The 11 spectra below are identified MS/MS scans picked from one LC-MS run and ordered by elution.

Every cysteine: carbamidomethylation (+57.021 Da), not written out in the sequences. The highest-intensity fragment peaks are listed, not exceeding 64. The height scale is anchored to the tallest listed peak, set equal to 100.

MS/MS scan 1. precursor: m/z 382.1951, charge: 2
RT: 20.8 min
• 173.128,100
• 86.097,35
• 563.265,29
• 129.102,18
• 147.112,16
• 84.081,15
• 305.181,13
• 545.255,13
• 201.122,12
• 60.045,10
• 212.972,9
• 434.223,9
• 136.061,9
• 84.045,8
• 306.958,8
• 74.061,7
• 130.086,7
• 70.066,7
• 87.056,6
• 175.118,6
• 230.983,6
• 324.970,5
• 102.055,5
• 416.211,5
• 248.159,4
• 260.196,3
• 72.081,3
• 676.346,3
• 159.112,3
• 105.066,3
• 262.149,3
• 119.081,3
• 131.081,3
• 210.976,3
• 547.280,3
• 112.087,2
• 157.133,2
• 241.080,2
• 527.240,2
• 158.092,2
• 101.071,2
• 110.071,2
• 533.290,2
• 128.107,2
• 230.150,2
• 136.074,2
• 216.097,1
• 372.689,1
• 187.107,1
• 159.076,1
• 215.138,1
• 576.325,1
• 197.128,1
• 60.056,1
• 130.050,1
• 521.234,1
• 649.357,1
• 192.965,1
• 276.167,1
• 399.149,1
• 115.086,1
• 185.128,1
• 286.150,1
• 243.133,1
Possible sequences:
#1 SLEEGTK 99%
Modifications: none
Elemental formula: C31H54N8O14
Calculated mass: 762.3759 Da
Intensity explained: 73%
Bond coverage: 6 of 6
Observed mass: 762.376 Da
Residues whose order the peaks leave open: none
Fragment assignments: 60.045 is a1, 74.061 is imm T, 84.045 is imm E-H2O, 84.081 is imm K-NH3, 86.097 is imm L/I, 102.055 is imm E, 129.102 is y1-H2O, 130.086 is y1-NH3, 131.081 is int GT-CO, 147.112 is y1, 159.076 is int GT, 173.128 is a2, 201.122 is b2, 215.138 is int LE-CO, 230.150 is y2-H2O, 243.133 is int LE, 248.159 is y2, 305.181 is y3, 416.211 is y4-H2O, 434.223 is y4, 545.255 is y5-H2O, 563.265 is y5, 676.346 is y6

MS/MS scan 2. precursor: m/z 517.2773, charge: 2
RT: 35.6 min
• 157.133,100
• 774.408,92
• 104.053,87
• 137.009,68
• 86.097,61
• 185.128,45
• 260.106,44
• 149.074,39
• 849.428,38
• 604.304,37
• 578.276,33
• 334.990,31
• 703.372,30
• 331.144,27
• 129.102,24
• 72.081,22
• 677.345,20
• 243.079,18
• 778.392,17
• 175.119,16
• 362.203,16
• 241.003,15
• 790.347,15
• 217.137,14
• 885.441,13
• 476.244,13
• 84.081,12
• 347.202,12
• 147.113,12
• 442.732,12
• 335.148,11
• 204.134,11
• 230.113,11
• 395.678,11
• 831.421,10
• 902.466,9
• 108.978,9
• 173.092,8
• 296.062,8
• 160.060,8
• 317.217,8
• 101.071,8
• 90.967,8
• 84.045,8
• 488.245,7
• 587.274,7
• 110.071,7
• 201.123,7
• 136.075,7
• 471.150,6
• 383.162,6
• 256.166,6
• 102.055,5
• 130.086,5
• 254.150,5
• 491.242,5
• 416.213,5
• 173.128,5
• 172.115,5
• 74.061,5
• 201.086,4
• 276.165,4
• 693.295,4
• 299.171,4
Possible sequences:
#1 AIATVSENTK 99%
Modifications: none
Elemental formula: C43H76N12O17
Calculated mass: 1032.5451 Da
Intensity explained: 37%
Bond coverage: 7 of 9
Observed mass: 1032.540 Da
Residues whose order the peaks leave open: A1-I2, N8-T9
Fragment assignments: 72.081 is imm V, 74.061 is imm T, 84.045 is imm E-H2O, 84.081 is imm K-NH3, 86.097 is imm L/I, 102.055 is imm E, 129.102 is y1-H2O, 130.086 is y1-NH3, 147.113 is y1, 157.133 is a2, 185.128 is b2, 256.166 is b3, 362.203 is y3, 416.213 is y8-H2O++, 491.242 is y4, 578.276 is y5, 677.345 is y6, 778.392 is y7, 831.421 is y8-H2O, 849.428 is y8
Further peaks fit a co-eluting peptide: MQAVQEATR (2+), giving 175.119 is y1, 260.106 is b2, 276.165 is y2, 331.144 is b3, 347.202 is y3, 476.244 is y4, 604.304 is y5, 703.372 is y6, 774.408 is y7, 902.466 is y8

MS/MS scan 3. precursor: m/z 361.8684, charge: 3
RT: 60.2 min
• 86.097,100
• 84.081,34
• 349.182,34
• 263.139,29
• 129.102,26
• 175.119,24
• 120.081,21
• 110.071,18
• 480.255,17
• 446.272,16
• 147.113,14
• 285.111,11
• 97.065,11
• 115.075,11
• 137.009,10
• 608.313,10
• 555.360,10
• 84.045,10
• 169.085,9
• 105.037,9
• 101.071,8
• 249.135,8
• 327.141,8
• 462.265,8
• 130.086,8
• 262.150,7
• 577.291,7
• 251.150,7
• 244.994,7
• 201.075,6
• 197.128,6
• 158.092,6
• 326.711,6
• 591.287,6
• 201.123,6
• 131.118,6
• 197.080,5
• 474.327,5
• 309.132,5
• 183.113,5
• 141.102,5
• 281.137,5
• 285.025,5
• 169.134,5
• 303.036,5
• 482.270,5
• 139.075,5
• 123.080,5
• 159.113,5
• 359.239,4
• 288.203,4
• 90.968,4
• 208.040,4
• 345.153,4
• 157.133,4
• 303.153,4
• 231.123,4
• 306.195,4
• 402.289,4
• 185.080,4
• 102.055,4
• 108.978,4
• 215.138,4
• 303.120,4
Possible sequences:
#1 KHLQDLSSR 99%
Modifications: none
Elemental formula: C45H78N16O15
Calculated mass: 1082.5833 Da
Intensity explained: 41%
Bond coverage: 5 of 8
Observed mass: 1082.583 Da
Residues whose order the peaks leave open: K1-Q4
Fragment assignments: 84.045 is imm Q-NH3, 84.081 is imm K-NH3, 86.097 is imm L/I, 101.071 is imm Q, 110.071 is imm H, 158.092 is y1-NH3, 175.119 is y1, 249.135 is b2-NH3, 262.150 is y2, 303.153 is b5-NH3++, 349.182 is y3, 462.265 is y4, 577.291 is y5

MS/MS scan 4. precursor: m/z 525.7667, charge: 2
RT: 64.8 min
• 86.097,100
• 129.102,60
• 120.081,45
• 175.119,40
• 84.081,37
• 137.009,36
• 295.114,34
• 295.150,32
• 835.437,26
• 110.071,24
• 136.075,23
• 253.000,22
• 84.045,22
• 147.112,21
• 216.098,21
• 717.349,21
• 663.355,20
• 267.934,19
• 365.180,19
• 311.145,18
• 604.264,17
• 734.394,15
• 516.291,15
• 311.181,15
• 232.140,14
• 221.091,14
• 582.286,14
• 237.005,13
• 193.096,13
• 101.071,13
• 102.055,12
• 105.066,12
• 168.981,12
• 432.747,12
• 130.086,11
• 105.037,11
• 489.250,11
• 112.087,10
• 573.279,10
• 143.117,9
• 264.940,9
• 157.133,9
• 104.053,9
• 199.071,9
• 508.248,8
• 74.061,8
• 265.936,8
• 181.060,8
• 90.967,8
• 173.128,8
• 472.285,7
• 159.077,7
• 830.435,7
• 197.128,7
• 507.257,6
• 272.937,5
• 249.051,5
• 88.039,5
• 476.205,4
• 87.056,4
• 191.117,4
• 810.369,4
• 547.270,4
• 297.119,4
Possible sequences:
#1 SQTAFGNIGR 90%
Modifications: none
Elemental formula: C44H71N15O15
Calculated mass: 1049.5254 Da
Intensity explained: 34%
Bond coverage: 6 of 9
Observed mass: 1049.519 Da
Residues whose order the peaks leave open: S1-Q2, G6-I8
Fragment assignments: 74.061 is imm T, 84.045 is imm Q-NH3, 86.097 is imm L/I, 87.056 is imm N, 101.071 is imm Q, 112.087 is imm R-NH3, 120.081 is imm F, 175.119 is y1, 199.071 is b2-NH3, 216.098 is b2, 232.140 is y2, 516.291 is y5, 663.355 is y6, 734.394 is y7, 835.437 is y8

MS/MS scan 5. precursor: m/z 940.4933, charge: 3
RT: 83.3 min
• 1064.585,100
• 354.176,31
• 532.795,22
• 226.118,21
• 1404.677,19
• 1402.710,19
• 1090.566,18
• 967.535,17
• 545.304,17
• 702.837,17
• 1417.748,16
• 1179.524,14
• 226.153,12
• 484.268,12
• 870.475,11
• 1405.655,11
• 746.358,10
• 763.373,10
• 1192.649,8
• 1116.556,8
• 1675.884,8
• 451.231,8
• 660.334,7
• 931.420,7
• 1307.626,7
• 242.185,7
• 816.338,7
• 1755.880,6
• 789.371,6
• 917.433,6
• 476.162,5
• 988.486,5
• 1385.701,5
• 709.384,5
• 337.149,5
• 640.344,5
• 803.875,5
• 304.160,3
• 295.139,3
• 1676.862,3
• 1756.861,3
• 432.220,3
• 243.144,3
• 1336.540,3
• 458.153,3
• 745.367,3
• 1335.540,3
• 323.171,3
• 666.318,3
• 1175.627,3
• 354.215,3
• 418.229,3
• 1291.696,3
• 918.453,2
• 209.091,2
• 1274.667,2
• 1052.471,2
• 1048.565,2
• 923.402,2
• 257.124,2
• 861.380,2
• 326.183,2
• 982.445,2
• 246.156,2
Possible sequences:
#1 (+42.01)-MLKPQPPQQPSQPQQPPPTQQAVAR 90%
Modifications: acetylation on the N-terminus
Elemental formula: C123H199N37O37S
Calculated mass: 2818.4548 Da
Intensity explained: 61%
Bond coverage: 9 of 24
Observed mass: 2818.458 Da
Residues whose order the peaks leave open: M1-Q5, P6-Q9, P10-S11, P13-Q14, P18-V23, A24-R25
Fragment assignments: 226.118 is int PQ, 226.153 is int KP, 242.185 is int LK, 246.156 is y2, 257.124 is int QQ, 323.171 is int PQP, 354.176 is int PQQ, 354.215 is int KPQ, 451.231 is int QPPQ, 484.268 is y9++, 532.795 is y10++, 640.344 is b5, 666.318 is int PQQPSQ, 709.384 is y13++, 870.475 is y8, 918.453 is b16-NH3++, 967.535 is y9, 1064.585 is y10, 1090.566 is b9, 1175.627 is y11-NH3, 1192.649 is y11, 1274.667 is b11, 1385.701 is b12-NH3, 1402.710 is b12, 1417.748 is y13, 1755.880 is b15
Further peaks fit a co-eluting peptide: GTDDSPKDFQEDLQER (2+), giving 304.160 is y2, 432.220 is y3, 476.162 is b5, 545.304 is y4, 660.334 is y5, 789.371 is y6, 816.338 is b8, 917.433 is y7, 1179.524 is y9, 1307.626 is y10, 1404.677 is y11

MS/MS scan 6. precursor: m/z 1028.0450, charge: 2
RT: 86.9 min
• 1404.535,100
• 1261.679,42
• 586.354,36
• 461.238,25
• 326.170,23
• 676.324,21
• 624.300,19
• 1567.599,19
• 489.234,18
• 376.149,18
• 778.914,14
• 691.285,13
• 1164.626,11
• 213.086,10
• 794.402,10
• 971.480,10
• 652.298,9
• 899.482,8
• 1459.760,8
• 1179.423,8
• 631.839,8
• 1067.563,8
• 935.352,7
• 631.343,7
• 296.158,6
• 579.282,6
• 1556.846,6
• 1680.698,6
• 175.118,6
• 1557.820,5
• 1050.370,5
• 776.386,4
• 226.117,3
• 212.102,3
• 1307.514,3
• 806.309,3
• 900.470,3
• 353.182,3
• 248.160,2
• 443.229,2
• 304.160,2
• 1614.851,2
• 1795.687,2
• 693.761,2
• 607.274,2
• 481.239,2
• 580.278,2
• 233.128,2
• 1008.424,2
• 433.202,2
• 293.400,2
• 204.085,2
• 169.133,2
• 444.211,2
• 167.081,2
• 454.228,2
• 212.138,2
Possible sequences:
#1 GTSPVGPPTPPPAPTDPQLTK 90%
Modifications: none
Elemental formula: C92H147N23O30
Calculated mass: 2054.0684 Da
Intensity explained: 32%
Bond coverage: 8 of 20
Observed mass: 2054.075 Da
Residues whose order the peaks leave open: G1-G6, P8-T9, P12-A13, P14-D16, P17-L19, T20-K21
Fragment assignments: 248.160 is y2, 296.158 is int PPT, 353.182 is int GPPT, 454.228 is int DPQL, 481.239 is b6-H2O, 586.354 is y5, 631.343 is y12++, 631.839 is y12++ M+1, 776.386 is b9-H2O, 778.914 is y15++, 794.402 is b9, 899.482 is y8, 1067.563 is y10, 1164.626 is y11, 1261.679 is y12, 1459.760 is y14, 1556.846 is y15
Further peaks fit a co-eluting peptide: YPDLYPQEDEDEEEER (2+), giving 175.118 is y1, 304.160 is y2, 376.149 is b3, 433.202 is y3, 489.234 is b4, 652.298 is b5, 691.285 is y5, 806.309 is y6, 935.352 is y7, 1179.423 is y9, 1404.535 is y11, 1567.599 is y12

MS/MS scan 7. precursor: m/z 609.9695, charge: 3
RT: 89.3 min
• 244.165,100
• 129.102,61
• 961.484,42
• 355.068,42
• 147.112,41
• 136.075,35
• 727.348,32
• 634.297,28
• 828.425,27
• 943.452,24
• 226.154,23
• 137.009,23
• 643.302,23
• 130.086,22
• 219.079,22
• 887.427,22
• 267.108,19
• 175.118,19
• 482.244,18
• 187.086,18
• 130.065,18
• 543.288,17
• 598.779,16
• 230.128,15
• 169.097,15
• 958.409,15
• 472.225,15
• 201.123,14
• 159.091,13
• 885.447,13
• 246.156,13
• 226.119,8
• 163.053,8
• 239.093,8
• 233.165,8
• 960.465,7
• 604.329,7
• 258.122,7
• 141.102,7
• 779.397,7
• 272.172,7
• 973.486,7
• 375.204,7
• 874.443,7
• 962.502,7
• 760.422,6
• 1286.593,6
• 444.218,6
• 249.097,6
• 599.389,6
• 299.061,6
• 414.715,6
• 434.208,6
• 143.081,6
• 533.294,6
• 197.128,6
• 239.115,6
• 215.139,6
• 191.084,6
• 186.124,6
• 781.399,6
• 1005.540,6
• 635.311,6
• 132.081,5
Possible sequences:
#1 HEARPHSQPSSAPAMPK 90%
Modifications: none
Elemental formula: C77H122N26O24S
Calculated mass: 1826.8846 Da
Intensity explained: 45%
Bond coverage: 6 of 16
Observed mass: 1826.887 Da
Residues whose order the peaks leave open: H1-E2, A3-Q8, P9-A12, P13-A14
Fragment assignments: 129.102 is y1-H2O, 130.086 is y1-NH3, 147.112 is y1, 226.154 is y2-H2O, 239.115 is a2, 244.165 is y2, 249.097 is b2-H2O, 267.108 is b2, 375.204 is y3, 472.225 is b8++, 543.288 is y5, 598.779 is b11-H2O++, 634.297 is b12-H2O++, 643.302 is b12++, 727.348 is b14++, 781.399 is y15++, 885.447 is y9, 943.452 is b8

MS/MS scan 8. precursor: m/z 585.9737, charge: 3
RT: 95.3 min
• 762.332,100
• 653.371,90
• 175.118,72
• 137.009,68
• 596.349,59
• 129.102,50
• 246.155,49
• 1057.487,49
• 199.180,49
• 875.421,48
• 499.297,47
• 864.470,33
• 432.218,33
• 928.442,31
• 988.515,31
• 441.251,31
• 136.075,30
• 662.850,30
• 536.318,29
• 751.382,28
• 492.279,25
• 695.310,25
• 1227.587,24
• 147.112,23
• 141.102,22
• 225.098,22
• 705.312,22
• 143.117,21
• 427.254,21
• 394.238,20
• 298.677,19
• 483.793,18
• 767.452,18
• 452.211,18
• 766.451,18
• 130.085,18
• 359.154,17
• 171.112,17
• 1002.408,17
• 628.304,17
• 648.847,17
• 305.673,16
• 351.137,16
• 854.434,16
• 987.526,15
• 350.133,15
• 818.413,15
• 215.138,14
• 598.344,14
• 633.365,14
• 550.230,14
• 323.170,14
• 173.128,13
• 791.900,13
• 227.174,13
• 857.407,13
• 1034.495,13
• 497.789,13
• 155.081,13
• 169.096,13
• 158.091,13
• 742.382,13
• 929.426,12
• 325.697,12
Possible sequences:
#1 ARRPESALLGGSEAGER 90%
Modifications: none
Elemental formula: C71H122N26O26
Calculated mass: 1754.9024 Da
Intensity explained: 29%
Bond coverage: 7 of 16
Observed mass: 1754.899 Da
Residues whose order the peaks leave open: A1-E5, S6-A7, G11-E13, A14-E16
Fragment assignments: 158.091 is y1-NH3, 175.118 is y1, 305.673 is b5++, 432.218 is y4, 441.251 is b8++, 497.789 is b9++, 662.850 is b13++, 705.312 is y7, 751.382 is b7-NH3, 762.332 is y8, 857.407 is y9-H2O, 864.470 is b8-NH3, 875.421 is y9, 988.515 is y10

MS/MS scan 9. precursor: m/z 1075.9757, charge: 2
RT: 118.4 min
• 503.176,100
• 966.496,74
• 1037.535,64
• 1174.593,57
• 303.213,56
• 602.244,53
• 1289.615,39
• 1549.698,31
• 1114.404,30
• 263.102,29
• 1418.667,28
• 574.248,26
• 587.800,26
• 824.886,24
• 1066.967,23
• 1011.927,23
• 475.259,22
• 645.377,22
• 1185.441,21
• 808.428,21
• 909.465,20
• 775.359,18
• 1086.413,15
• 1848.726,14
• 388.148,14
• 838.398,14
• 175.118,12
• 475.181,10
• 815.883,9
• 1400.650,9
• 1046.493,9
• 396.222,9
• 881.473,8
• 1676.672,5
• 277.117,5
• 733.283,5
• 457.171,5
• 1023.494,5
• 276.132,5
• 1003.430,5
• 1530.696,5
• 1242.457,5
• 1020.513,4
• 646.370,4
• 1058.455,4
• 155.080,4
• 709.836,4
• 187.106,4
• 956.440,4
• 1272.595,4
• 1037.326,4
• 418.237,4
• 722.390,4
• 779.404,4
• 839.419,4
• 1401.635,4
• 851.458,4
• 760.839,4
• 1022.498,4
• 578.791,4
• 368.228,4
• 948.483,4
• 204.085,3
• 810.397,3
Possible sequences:
#1 (-17.03)-QEFDVMEDHAGTYGLGDRK 99%
Modifications: cyclisation to pyroglutamate on the N-terminus
Elemental formula: C92H135N25O33S
Calculated mass: 2149.9375 Da
Intensity explained: 85%
Bond coverage: 13 of 18
Observed mass: 2149.937 Da
Residues whose order the peaks leave open: Q1-F3, Y13-L15, R18-K19
Fragment assignments: 263.102 is int FD, 277.117 is int EF, 303.213 is y2, 388.148 is b3, 418.237 is y3, 475.181 is a4, 475.259 is y4, 503.176 is b4, 574.248 is a5, 578.791 is y11-H2O++, 587.800 is y11++, 602.244 is b5, 709.836 is y13++, 733.283 is b6, 775.359 is y14++, 808.428 is y7, 815.883 is y15-H2O++, 824.886 is y15++, 909.465 is y8, 948.483 is y9-H2O, 966.496 is y9, 1011.927 is y18-NH3++, 1020.513 is y10-NH3, 1037.535 is y10, 1066.967 is precursor-H2O++, 1086.413 is a9, 1114.404 is b9, 1174.593 is y11, 1185.441 is b10, 1242.457 is b11, 1272.595 is y12-NH3, 1289.615 is y12, 1400.650 is y13-H2O, 1401.635 is y13-NH3, 1418.667 is y13, 1549.698 is y14, 1676.672 is b15, 1848.726 is b17

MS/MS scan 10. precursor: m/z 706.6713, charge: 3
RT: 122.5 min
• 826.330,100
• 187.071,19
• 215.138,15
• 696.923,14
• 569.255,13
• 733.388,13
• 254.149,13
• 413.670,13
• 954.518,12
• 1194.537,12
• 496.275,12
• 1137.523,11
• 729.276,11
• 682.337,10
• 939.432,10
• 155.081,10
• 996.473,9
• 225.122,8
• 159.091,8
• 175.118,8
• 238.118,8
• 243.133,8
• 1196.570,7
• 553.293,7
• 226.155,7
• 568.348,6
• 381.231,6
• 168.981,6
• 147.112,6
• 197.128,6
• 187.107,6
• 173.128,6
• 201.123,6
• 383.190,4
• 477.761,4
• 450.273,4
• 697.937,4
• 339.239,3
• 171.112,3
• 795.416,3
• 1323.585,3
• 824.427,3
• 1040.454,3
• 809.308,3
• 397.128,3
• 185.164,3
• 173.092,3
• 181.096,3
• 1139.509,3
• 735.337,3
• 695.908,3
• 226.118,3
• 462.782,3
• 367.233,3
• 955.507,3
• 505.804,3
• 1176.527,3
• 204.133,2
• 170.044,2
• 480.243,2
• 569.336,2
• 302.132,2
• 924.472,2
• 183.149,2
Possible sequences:
#1 ELGEPGVLEGPTLPCCYAR 99%
Modifications: only the fixed ones
Elemental formula: C91H144N24O30S2
Calculated mass: 2116.9922 Da
Intensity explained: 62%
Bond coverage: 11 of 18
Observed mass: 2116.992 Da
Residues whose order the peaks leave open: E1-L2, G3-V7, C16-A18
Fragment assignments: 155.081 is int PG, 171.112 is int LG, 175.118 is y1, 187.071 is int GE, 215.138 is a2, 225.122 is b2-H2O, 243.133 is b2, 254.149 is int PGV, 367.233 is int PGVL, 383.190 is int EPGV, 413.670 is y6++, 496.275 is int PGVLE, 553.293 is int PGVLEG, 569.255 is y4, 682.337 is b7, 729.276 is y5, 795.416 is b8, 809.308 is y6-NH3, 826.330 is y6, 924.472 is b9, 939.432 is y7, 1040.454 is y8, 1137.523 is y9, 1176.527 is y10-H2O, 1194.537 is y10, 1323.585 is y11

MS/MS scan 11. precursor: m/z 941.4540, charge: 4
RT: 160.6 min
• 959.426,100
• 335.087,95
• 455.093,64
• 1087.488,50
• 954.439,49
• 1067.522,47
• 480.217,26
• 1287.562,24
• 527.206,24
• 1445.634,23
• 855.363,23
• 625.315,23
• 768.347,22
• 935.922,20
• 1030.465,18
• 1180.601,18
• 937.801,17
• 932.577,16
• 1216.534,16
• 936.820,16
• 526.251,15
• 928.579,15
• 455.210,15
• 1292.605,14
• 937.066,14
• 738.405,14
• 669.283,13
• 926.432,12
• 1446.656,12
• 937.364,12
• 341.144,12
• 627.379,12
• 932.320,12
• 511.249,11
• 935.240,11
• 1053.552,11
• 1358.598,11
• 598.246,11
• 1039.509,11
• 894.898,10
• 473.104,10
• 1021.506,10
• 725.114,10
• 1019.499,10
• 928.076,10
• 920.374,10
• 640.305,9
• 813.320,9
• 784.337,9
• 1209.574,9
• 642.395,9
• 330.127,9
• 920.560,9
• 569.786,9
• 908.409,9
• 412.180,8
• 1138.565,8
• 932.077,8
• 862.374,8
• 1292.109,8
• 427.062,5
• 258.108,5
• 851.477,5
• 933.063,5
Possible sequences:
#1 AEEPVEEAVIIPGADADAAVGTLVSAAEGAPGEEAEAEK 90%
Modifications: none
Elemental formula: C160H256N40O64
Calculated mass: 3761.8007 Da
Intensity explained: 49%
Bond coverage: 15 of 38
Observed mass: 3761.787 Da
Residues whose order the peaks leave open: A1-E3, P4-V5, P12-V24, G32-K39
Fragment assignments: 258.108 is int ADA, 330.127 is b3, 341.144 is int PGAD, 412.180 is int PGADA, 455.210 is int EEPV, 480.217 is y9++, 526.251 is b5, 527.206 is int PGADAD, 625.315 is int PVEEAV, 784.337 is b7, 855.363 is b8, 862.374 is y8, 954.439 is b9, 959.426 is y9, 1030.465 is y10, 1067.522 is b10, 1087.488 is y11, 1180.601 is b11, 1216.534 is y12, 1287.562 is y13, 1292.109 is y28++, 1292.605 is y28++ M+1, 1358.598 is y14, 1445.634 is y15

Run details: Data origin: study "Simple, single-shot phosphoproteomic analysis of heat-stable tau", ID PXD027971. Species listed for the study: Macaca mulatta and Rattus norvegicus. The study develops an antibody-free, single-shot LC-MS/MS method to profile phosphorylation across the whole heat-stable tau protein, first in young versus aged rat frontal cortex and then in rhesus macaque prefrontal cortex. Macaques of different ages, young (<18 years) and aged (>18 years), including an aged animal with known low tau phosphorylation, were analysed. Each sample was run as total lysate and after TiO2 phosphopeptide enrichment, using either DTT or TCEP reduction. Experimental condition: material: dorsolateral prefrontal cortex; time: 25.3 years of age; age group: aged; extract: heat-stable fraction, total lysate (unenriched). The peptides result from digestion with trypsin. The spectra were recorded on Q Exactive.